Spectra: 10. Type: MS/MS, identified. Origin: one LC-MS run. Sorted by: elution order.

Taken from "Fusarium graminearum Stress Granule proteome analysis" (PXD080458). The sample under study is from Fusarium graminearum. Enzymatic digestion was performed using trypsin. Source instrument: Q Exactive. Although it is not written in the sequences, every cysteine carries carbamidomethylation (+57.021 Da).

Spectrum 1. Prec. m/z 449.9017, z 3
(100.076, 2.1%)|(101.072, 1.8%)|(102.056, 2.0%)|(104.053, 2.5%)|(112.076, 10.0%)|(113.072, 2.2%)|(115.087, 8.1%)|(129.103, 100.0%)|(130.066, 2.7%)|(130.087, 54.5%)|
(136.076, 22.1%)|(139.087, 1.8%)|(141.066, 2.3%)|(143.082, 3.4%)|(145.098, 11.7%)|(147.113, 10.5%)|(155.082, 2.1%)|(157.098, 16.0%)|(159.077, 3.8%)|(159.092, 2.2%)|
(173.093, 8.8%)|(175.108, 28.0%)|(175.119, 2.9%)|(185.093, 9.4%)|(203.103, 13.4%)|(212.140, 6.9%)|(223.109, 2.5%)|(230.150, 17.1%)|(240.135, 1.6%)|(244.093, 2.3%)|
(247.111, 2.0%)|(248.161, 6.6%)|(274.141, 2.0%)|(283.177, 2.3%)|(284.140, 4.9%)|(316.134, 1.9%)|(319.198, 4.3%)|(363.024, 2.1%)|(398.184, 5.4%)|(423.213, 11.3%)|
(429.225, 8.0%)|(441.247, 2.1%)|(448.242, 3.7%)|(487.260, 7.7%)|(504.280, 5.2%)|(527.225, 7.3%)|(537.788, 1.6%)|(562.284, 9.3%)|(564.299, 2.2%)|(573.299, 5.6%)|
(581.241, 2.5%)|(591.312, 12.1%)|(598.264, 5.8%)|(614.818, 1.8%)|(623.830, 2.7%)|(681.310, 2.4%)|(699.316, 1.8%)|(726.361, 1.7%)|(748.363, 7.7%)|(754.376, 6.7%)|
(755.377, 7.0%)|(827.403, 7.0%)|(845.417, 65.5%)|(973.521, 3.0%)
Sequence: TTATKPWNEATK
Reliability: confident, 99%
Modified residues: none
Formula: C59H94N16O20
Calculated mass: 1346.6830 Da
Error: +0.2 ppm
Intensity explained: 74%
Backbone bonds with an ion: 11 of 11
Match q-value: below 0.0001
Precursor neutral mass: 1346.683 Da
Fragment ions:
129.103,y1-H2O
845.417,y7
130.087,y1-NH3
175.108,a2
230.150,y2-H2O
203.103,b2
145.098,int TA-CO
423.213,y7++
147.113,y1
185.093,b2-H2O
562.284,y5
173.093,int TA
487.260,y8++
748.363,y6
527.225,int PWNE
827.403,y7-H2O
248.161,y2
598.264,int PWNEA
573.299,y10++
398.184,int PWN
284.140,int PW
319.198,y3
448.242,y4
973.521,y8
623.830,y11++
244.093,int NE
159.092,W immonium
564.299,y10-H2O++
155.082,int TA-H2O
102.056,E immonium
274.141,b3
614.818,y11-H2O++
699.316,int PWNEAT
537.788,y9++

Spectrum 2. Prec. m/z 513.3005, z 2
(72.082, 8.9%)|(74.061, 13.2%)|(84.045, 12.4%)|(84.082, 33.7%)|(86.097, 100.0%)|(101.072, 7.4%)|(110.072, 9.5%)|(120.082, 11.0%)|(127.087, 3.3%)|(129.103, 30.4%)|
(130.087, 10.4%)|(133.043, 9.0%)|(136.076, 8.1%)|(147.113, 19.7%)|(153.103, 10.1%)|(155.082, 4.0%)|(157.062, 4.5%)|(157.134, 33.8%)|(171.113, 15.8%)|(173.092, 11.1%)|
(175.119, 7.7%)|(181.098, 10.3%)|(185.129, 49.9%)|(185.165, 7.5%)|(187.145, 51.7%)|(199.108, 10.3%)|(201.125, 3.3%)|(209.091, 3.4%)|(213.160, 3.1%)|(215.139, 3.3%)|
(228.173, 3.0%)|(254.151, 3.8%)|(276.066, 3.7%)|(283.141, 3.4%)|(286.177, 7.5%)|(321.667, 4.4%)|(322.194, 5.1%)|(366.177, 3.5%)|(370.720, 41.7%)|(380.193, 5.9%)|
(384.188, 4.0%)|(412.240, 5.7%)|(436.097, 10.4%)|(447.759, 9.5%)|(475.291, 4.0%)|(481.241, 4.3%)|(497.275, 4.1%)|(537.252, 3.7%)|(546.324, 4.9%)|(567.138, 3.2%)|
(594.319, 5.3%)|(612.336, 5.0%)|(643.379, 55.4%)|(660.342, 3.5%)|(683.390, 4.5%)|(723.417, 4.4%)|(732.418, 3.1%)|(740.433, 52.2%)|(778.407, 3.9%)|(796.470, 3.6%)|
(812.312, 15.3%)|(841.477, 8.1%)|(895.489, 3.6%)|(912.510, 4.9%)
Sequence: IATPPANTLK
Reliability: fairly confident, 90%
Modified residues: none
Formula: C46H80N12O14
Calculated mass: 1024.5917 Da
Error: -5.1 ppm
Intensity explained: 76%
Backbone bonds with an ion: 7 of 9
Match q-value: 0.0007
Precursor neutral mass: 1024.586 Da
Fragment ions:
86.097,L/I immonium
643.379,y6
740.433,y7
187.145,int TL-CO
185.129,b2
370.720,y7++
157.134,a2
84.082,K-NH3 immonium
129.103,y1-H2O
147.113,y1
171.113,int TP-CO
74.061,T immonium
173.092,int AT
130.087,y1-NH3
199.108,int TP
181.098,int TP-H2O
447.759,y9-H2O++
841.477,y8
286.177,b3
380.193,int PPAN
412.240,y8-H2O++
322.194,y6++
546.324,y5
912.510,y9
481.241,int PPANT
497.275,int PANTL
384.188,int PANT
155.082,int AT-H2O
475.291,y4
895.489,y9-NH3
283.141,int PAN
215.139,int TL

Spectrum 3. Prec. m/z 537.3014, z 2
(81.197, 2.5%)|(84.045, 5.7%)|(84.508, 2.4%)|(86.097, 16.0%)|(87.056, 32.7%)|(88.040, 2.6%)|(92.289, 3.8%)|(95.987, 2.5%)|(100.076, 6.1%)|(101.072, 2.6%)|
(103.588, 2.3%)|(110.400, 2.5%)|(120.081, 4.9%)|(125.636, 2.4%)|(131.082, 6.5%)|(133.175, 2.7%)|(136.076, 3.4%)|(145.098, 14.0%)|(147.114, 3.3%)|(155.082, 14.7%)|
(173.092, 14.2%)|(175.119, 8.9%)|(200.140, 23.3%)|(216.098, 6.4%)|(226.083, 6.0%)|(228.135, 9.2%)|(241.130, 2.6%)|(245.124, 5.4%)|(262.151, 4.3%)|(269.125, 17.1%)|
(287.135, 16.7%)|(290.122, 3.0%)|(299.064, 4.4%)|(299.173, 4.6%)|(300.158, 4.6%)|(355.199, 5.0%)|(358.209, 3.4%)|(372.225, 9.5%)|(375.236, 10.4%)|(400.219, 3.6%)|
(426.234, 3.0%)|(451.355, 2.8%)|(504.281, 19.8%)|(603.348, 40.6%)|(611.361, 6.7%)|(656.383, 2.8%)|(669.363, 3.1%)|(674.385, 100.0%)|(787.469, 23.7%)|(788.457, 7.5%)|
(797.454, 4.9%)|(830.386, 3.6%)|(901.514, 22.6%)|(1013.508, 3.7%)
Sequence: ATNIAVELSR
Reliability: confident, 99%
Modified residues: none
Formula: C45H80N14O16
Calculated mass: 1072.5877 Da
Error: +0.5 ppm
Intensity explained: 80%
Backbone bonds with an ion: 8 of 9
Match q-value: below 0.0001
Precursor neutral mass: 1072.588 Da
Fragment ions:
674.385,y6
603.348,y5
87.056,N immonium
787.469,y7
200.140,int NI-CO
901.514,y8
504.281,y4
269.125,b3-H2O
287.135,b3
86.097,L/I immonium
155.082,b2-H2O
173.092,b2
145.098,a2
375.236,y3
372.225,a4
228.135,int NI
175.119,y1
216.098,int TN
84.045,E-H2O immonium
245.124,y2-NH3
299.173,int NIA
300.158,int AVE
262.151,y2
400.219,b4
358.209,y3-NH3

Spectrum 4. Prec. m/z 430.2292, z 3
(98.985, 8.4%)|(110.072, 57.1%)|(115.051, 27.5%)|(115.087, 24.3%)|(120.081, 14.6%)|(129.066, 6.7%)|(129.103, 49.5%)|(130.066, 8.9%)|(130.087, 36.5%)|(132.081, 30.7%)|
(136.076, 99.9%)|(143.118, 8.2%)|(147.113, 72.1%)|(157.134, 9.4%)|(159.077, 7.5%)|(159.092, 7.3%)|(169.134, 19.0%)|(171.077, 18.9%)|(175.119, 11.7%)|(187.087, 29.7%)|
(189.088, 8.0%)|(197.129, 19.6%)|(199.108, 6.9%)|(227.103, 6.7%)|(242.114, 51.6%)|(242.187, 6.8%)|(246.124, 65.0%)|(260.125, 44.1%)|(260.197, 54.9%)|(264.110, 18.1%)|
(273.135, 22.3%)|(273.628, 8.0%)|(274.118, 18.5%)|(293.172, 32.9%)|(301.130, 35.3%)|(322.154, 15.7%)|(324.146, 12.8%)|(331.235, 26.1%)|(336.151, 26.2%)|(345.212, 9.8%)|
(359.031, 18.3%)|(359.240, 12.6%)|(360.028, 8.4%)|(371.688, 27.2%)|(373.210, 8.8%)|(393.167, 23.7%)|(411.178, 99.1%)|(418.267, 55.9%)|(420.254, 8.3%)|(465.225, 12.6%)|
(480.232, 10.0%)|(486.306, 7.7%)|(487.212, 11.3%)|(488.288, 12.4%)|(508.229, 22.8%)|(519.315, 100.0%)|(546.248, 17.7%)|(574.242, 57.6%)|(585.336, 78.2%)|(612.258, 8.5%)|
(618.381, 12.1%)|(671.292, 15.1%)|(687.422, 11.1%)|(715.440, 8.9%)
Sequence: SWHYPVTSALK
Reliability: confident, 99%
Modified residues: none
Formula: C61H89N15O16
Calculated mass: 1287.6612 Da
Error: +3.6 ppm
Intensity explained: 69%
Backbone bonds with an ion: 9 of 10
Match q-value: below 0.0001
Precursor neutral mass: 1287.666 Da
Fragment ions:
519.315,y5
136.076,Y immonium
411.178,b3
147.113,y1
246.124,a2
574.242,b4
110.072,H immonium
418.267,y4
260.197,y2
242.114,int TSA-H2O
129.103,y1-H2O
260.125,int TSA
130.087,y1-NH3
301.130,int HY
336.151,b5++
331.235,y3
393.167,b3-H2O
273.135,int HY-CO
197.129,int PV
169.134,int PV-CO
171.077,int TS-H2O
274.118,b2
546.248,a4
671.292,b5
324.146,int WH
618.381,y6
487.212,int WHY
715.440,y7
373.210,int TSAL
189.088,int TS
159.077,int SA
159.092,W immonium
242.187,y2-H2O

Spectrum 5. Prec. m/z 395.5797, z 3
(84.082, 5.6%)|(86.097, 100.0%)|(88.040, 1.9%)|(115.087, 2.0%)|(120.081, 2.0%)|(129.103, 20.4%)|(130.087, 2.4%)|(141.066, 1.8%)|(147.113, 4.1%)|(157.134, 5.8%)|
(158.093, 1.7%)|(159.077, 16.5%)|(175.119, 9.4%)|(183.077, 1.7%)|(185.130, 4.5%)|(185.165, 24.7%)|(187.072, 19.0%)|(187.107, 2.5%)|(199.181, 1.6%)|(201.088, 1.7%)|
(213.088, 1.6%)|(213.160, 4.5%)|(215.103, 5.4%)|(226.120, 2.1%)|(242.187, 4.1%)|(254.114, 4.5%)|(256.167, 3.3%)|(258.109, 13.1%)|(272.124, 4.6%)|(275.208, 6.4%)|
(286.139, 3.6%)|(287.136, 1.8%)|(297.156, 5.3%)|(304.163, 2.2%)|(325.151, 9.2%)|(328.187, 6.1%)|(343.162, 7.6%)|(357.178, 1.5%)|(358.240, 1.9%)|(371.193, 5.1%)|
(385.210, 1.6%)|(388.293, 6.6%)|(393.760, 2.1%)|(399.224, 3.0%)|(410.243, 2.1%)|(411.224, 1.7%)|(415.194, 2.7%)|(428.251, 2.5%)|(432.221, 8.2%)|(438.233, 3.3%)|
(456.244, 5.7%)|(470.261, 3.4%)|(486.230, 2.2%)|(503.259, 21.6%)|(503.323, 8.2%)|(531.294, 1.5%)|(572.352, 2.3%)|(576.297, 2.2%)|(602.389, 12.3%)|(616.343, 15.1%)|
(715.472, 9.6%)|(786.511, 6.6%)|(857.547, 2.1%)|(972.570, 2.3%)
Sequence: LVDAALVDLKK
Reliability: confident, 99%
Modified residues: none
Formula: C54H97N13O16
Calculated mass: 1183.7176 Da
Error: -0.3 ppm
Intensity explained: 71%
Backbone bonds with an ion: 9 of 10
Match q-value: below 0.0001
Precursor neutral mass: 1183.717 Da
Fragment ions:
86.097,L/I immonium
185.165,a2
129.103,y1-H2O
187.072,int DA
159.077,int DA-CO
258.109,int DAA
602.389,y5
715.472,y6
503.323,y4
388.293,y3
786.511,y7
275.208,y2
328.187,b3
157.134,int AL-CO
84.082,K-NH3 immonium
215.103,int VD
371.193,int DAAL
185.130,int AL
213.160,b2
242.187,int LK
147.113,y1
286.139,int VDA
470.261,b5
256.167,int AAL
399.224,b4
187.107,int VD-CO
130.087,y1-NH3
972.570,y9
393.760,y7++
857.547,y8
88.040,D immonium
358.240,y6++
357.178,int VDAA
Probably mixed in: EAAAIILAQER (3+), giving y1 175.119, b2 201.088, b3 272.124, y2 304.163, b4 343.162, y3 432.221, b5 456.244, y4 503.259, y5 616.343

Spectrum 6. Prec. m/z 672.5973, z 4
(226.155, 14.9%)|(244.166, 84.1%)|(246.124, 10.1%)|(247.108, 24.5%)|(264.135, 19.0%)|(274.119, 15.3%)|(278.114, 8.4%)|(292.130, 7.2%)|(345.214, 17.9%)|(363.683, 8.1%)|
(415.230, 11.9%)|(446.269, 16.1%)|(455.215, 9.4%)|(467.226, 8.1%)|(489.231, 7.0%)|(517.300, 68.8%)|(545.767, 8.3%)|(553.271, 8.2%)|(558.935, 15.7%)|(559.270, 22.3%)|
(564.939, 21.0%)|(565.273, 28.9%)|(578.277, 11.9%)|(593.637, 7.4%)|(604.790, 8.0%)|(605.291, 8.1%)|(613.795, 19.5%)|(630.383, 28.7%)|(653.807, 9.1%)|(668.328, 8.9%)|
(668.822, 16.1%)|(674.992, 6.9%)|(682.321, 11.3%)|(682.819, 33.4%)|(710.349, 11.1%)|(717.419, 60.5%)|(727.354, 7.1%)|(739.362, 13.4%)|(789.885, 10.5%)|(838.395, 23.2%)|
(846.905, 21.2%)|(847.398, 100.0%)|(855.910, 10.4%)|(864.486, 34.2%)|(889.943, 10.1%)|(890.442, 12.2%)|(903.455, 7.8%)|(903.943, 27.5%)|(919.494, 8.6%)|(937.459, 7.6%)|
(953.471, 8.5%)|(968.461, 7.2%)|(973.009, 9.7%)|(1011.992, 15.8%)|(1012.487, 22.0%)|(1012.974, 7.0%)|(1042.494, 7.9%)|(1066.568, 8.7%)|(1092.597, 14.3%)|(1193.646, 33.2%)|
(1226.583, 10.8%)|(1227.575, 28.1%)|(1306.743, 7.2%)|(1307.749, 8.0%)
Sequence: QYLTTHTVDNAHITDIFSIATTPK
Reliability: confident, 99%
Modified residues: none
Formula: C120H187N31O39
Calculated mass: 2686.3602 Da
Error: -0.1 ppm
Intensity explained: 63%
Backbone bonds with an ion: 10 of 23
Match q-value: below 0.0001
Precursor neutral mass: 2686.360 Da
Fragment ions:
847.398,b15-NH3++
244.166,y2
517.300,y5
717.419,y7
864.486,y8
682.819,b12-NH3++
1193.646,y11
630.383,y6
1227.575,b11-NH3
903.943,b16-NH3++
846.905,b15-H2O++
613.795,b11-H2O++
264.135,a2
345.214,y3
274.119,b2-H2O
226.155,y2-H2O
1092.597,y10
739.362,b13-NH3++
578.277,b10-H2O++
682.321,b12-H2O++
1226.583,b11-H2O
789.885,b14-NH3++
855.910,b15++
467.226,int HITD
363.683,b6-H2O++
1042.494,b9-NH3
903.455,b16-H2O++
292.130,b2
489.231,b4-NH3

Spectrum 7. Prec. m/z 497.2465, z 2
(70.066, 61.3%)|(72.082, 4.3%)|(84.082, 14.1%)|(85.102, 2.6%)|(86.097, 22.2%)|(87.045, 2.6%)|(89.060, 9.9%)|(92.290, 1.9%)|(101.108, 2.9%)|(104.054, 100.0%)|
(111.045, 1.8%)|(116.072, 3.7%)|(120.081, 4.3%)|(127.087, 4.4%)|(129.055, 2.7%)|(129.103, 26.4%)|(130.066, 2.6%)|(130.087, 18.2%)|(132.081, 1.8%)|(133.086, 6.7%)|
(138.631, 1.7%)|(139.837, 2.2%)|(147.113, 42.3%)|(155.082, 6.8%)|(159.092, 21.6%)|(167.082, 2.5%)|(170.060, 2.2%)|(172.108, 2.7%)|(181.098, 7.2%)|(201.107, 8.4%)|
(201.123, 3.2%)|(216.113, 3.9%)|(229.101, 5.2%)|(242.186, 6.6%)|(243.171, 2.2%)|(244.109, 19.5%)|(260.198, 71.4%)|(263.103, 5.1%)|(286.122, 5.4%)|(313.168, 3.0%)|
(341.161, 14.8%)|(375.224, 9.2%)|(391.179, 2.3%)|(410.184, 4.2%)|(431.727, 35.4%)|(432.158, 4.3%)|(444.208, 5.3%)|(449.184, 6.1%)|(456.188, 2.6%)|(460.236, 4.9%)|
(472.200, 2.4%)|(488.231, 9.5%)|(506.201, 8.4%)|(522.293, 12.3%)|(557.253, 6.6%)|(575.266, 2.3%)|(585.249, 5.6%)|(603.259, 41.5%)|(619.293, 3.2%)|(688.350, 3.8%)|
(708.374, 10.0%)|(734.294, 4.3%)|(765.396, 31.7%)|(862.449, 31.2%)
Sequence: MPGWFDIK
Reliability: confident, 99%
Modified residues: none
Formula: C48H68N10O11S
Calculated mass: 992.4790 Da
Error: -0.5 ppm
Intensity explained: 87%
Backbone bonds with an ion: 7 of 7
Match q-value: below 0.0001
Precursor neutral mass: 992.478 Da
Fragment ions:
104.054,M immonium
260.198,y2
70.066,P immonium
147.113,y1
603.259,int PGWFD
431.727,y7++
765.396,y6
862.449,y7
129.103,y1-H2O
86.097,L/I immonium
159.092,W immonium
244.109,int GW
130.087,y1-NH3
341.161,int PGW
84.082,K-NH3 immonium
522.293,y4
708.374,y5
488.231,int PGWF
375.224,y3
506.201,int GWFD
201.107,a2
155.082,int PG
242.186,y2-H2O
449.184,int WFD
286.122,b3
444.208,a4
229.101,b2
263.103,int FD
127.087,int PG-CO
734.294,b6
120.081,F immonium
216.113,int GW-CO
101.108,K immonium
472.200,b4
391.179,int GWF
243.171,y2-NH3

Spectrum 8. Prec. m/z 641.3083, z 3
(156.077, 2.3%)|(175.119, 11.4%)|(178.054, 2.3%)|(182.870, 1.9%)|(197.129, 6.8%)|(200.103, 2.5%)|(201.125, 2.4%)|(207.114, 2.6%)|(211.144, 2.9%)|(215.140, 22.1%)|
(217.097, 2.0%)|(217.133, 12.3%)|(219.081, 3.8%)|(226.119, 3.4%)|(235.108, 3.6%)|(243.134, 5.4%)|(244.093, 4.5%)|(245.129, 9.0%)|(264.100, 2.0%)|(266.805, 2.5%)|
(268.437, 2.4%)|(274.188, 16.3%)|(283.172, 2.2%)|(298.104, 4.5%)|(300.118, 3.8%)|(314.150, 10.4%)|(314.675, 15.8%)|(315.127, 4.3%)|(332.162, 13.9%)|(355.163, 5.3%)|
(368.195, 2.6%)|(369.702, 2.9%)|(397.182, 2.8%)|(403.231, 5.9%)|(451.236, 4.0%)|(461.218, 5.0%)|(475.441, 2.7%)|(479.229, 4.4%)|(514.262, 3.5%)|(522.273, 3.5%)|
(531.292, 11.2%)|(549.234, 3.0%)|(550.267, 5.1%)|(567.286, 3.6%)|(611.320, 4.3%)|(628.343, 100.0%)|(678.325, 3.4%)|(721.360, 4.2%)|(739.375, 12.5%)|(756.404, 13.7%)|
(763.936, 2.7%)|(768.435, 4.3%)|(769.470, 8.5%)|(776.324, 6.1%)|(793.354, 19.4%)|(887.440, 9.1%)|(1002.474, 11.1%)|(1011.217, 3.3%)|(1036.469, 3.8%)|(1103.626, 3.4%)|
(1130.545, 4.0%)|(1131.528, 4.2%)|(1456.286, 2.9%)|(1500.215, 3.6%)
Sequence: ELPFSFAQDMQPQEVR
Reliability: confident, 99%
Modified residues: none
Formula: C85H128N22O27S
Calculated mass: 1920.9040 Da
Error: -0.5 ppm
Intensity explained: 71%
Backbone bonds with an ion: 10 of 15
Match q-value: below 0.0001
Precursor neutral mass: 1920.903 Da
Fragment ions:
628.343,y5
215.140,a2
274.188,y2
314.675,y5++
332.162,int PFS
756.404,y6
739.375,y6-NH3
217.133,int PF-CO
175.119,y1
531.292,y4
1002.474,y8
314.150,int PFS-H2O
887.440,y7
245.129,int PF
403.231,y3
243.134,b2
355.163,int PQE
550.267,int PFSFA
244.093,int QD
479.229,int PFSF
611.320,y5-NH3
721.360,b6
235.108,int FS
514.262,y4-NH3
678.325,int PFSFAQ
226.119,int QP
369.702,y6-H2O++
211.144,int LP
207.114,int FS-CO
200.103,int AQ
217.097,int FS-H2O

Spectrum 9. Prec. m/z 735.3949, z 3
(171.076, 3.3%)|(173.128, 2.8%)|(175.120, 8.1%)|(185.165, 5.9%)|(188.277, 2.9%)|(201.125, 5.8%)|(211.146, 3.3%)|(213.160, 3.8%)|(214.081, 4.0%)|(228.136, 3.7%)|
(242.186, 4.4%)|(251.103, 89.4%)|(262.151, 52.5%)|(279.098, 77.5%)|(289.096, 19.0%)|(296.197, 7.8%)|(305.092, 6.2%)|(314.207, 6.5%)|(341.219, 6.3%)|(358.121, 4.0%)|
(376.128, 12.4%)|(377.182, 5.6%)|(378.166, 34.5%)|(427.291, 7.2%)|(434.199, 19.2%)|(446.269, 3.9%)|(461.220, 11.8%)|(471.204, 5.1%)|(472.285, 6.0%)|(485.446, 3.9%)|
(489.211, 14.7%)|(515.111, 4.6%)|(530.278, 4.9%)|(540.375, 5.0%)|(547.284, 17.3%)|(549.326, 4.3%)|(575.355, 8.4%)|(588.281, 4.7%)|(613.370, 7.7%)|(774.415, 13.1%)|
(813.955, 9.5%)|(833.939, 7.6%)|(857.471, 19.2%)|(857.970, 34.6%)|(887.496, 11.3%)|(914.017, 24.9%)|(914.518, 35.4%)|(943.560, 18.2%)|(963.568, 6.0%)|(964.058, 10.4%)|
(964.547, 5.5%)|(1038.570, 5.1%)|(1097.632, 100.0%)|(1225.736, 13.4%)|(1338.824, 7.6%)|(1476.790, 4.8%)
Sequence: DYVLSCGALKPLLNLLGDSR
Reliability: confident, 99%
Modified residues: only the fixed ones
Formula: C97H162N26O30S
Calculated mass: 2203.1671 Da
Error: -1.9 ppm
Intensity explained: 80%
Backbone bonds with an ion: 14 of 19
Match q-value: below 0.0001
Precursor neutral mass: 2203.163 Da
Fragment ions:
1097.632,y10
251.103,a2
279.098,b2
262.151,y2
914.518,b17++
857.970,y16++ 13C
378.166,b3
914.017,y17++
434.199,y4
857.471,y16++
289.096,int CGA
547.284,y5
1225.736,y11
774.415,y7
376.128,int SCGA
887.496,y8
813.955,y15++
175.120,y1
613.370,y11++
1338.824,y12
341.219,int LLN
305.092,int SCG
185.165,int VL-CO
201.125,int LS
377.182,y3
242.186,int LK
549.326,y10++
213.160,int VL
228.136,int LN
211.146,int PL
173.128,int LS-CO

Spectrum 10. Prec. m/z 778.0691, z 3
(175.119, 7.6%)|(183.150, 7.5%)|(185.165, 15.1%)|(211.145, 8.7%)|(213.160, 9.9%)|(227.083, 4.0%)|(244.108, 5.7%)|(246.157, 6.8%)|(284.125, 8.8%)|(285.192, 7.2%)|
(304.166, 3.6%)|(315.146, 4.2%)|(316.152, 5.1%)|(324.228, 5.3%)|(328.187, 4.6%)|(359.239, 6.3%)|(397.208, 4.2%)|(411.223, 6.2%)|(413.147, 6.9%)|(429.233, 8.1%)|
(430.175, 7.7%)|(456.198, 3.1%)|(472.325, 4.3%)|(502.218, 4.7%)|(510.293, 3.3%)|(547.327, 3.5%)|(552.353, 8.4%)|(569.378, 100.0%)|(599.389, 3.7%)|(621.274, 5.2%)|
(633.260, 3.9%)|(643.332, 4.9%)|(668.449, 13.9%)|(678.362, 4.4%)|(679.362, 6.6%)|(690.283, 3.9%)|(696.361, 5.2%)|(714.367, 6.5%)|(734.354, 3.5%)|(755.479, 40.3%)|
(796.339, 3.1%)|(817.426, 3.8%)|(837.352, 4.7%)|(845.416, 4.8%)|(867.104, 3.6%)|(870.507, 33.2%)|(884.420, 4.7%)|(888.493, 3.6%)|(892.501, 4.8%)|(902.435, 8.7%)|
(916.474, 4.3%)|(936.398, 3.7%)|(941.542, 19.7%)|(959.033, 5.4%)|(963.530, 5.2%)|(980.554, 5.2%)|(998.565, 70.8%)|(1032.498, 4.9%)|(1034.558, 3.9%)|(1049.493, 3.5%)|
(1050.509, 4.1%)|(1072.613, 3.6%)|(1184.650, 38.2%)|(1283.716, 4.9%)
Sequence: IVDTVDAMGFVWGADSVPLLAR
Reliability: confident, 99%
Modified residues: none
Formula: C106H166N26O31S
Calculated mass: 2331.1933 Da
Error: -3.4 ppm
Intensity explained: 80%
Backbone bonds with an ion: 19 of 21
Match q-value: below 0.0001
Precursor neutral mass: 2331.185 Da
Fragment ions:
569.378,y5
998.565,y10
755.479,y7
1184.650,y11
870.507,y8
941.542,y9
185.165,a2
668.449,y6
213.160,b2
902.435,b9
211.145,int PL
552.353,y5-NH3
429.233,b4
430.175,int WGAD
175.119,y1
183.150,int PL-CO
285.192,y5++
246.157,y2
714.367,b7
359.239,y3
411.223,b4-H2O
244.108,int WG
324.228,int PLL
696.361,b7-H2O
980.554,y10-H2O
316.152,int VDT
1283.716,y12
643.332,b6
845.416,b8
884.420,b9-H2O
328.187,b3
472.325,y4
315.146,int WGA
304.166,int GFV
1049.493,b10
510.293,b5-H2O